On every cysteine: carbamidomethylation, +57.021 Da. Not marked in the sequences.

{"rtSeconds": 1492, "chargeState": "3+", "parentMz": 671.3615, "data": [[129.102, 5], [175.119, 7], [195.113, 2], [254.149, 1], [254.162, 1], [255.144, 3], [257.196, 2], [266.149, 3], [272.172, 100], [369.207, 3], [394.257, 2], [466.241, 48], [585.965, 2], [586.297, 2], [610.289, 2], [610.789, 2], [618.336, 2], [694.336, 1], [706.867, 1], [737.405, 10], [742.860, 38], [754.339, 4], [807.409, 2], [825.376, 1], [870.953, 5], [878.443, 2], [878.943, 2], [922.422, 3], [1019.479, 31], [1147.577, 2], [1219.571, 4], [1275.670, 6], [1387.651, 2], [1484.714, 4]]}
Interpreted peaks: 175.119 = y1 +R; 272.172 = y2 +P; 737.405 = y6; 369.207 = y6²⁺; 878.443 = y17²⁺; 585.965 = y17³⁺; 257.196 = b2 +KK; 129.102 = b2²⁺; 1275.670 = b13; 870.953 = b17²⁺; 254.162 = y2-H2O; 255.144 = y2-NH3; 195.113 = int. PP; 266.149 = int. PPA; 466.241 = int. DPPR; 586.297 = y17³⁺ isotope; 878.943 = y17²⁺ isotope
Peptide matches:
  KKPPAPAGNGELDPPRDPR	possible
Precursor neutral mass: 2011.063 Da

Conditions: Enzymatic digestion was performed using trypsin. Acquisition was done on Orbitrap Fusion.